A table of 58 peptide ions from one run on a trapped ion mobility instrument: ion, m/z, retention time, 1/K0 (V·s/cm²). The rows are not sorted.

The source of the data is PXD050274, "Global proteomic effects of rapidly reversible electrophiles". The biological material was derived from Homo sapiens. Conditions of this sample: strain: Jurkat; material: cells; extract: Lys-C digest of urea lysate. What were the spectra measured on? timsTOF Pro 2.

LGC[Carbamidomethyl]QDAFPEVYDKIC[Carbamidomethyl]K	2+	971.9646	32.8	1.159
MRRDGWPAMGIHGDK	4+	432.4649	22.7	0.758
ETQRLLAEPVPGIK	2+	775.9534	29.5	1.049
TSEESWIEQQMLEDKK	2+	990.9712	32.8	1.194
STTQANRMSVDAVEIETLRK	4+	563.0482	28.5	0.839
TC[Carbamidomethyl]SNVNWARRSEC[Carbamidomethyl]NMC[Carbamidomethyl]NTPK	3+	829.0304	20.6	1.006
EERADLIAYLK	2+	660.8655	33.1	0.986
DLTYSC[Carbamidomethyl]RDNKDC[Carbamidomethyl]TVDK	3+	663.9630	18.0	0.871
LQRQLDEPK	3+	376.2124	15.9	0.710
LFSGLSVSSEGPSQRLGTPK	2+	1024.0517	30.7	1.245
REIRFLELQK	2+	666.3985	27.1	0.982
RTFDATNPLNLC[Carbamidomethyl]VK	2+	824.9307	32.5	1.083
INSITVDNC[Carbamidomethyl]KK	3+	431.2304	17.6	0.756
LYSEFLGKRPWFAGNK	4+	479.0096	33.8	0.812
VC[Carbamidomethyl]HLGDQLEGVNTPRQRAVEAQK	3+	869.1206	22.6	0.997
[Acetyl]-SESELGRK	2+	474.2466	16.7	0.806
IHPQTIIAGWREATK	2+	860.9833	29.3	1.143
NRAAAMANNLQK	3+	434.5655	16.9	0.775
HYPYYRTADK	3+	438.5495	16.3	0.737
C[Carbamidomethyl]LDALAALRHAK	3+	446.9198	28.1	0.797
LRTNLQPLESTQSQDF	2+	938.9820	32.4	1.120
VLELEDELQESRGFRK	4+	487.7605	30.4	0.773
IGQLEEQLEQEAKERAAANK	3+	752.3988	29.3	0.994
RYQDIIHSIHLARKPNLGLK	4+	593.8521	29.3	0.899
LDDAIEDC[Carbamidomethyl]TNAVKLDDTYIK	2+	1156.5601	33.8	1.240
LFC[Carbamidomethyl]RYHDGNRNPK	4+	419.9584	14.2	0.724
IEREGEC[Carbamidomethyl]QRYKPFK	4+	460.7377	17.0	0.759
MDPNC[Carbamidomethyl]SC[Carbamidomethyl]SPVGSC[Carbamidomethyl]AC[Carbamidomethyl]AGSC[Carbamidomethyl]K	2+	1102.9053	20.9	1.158
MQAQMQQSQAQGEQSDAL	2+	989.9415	25.6	1.127
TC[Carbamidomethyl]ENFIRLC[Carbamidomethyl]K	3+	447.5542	26.4	0.766
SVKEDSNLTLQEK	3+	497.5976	20.0	0.808
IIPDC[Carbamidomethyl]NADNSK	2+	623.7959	18.2	0.903
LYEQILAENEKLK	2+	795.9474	30.1	1.107
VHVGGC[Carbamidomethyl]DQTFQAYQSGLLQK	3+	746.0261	30.9	0.924
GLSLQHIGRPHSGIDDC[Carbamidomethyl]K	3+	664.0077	22.6	0.903
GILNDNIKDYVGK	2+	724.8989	30.9	1.030
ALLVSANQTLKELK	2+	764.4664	31.7	1.107
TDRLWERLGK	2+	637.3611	25.0	0.950
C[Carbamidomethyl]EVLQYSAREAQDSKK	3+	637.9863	20.4	0.892
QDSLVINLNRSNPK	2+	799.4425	27.1	1.096
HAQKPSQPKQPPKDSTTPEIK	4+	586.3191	14.3	0.869
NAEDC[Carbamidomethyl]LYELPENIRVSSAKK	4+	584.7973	31.7	0.830
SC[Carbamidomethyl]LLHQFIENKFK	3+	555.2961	31.5	0.831
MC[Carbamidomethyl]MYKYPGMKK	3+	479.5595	21.6	0.754
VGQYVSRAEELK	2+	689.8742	21.8	1.022
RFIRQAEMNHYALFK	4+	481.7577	26.4	0.829
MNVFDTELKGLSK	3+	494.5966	34.3	0.780
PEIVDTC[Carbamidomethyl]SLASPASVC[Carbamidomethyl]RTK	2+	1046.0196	28.4	1.202
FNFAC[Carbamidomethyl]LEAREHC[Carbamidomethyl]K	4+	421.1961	27.3	0.708
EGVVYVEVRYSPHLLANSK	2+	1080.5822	31.7	1.254
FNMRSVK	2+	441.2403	18.9	0.808
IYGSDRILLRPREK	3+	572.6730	23.2	0.867
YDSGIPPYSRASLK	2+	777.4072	25.8	1.029
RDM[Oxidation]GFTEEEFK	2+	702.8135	23.7	0.979
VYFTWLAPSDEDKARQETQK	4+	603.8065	33.1	0.851
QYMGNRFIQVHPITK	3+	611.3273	27.4	0.873
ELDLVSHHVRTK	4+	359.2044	19.5	0.713
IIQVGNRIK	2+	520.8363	20.6	0.892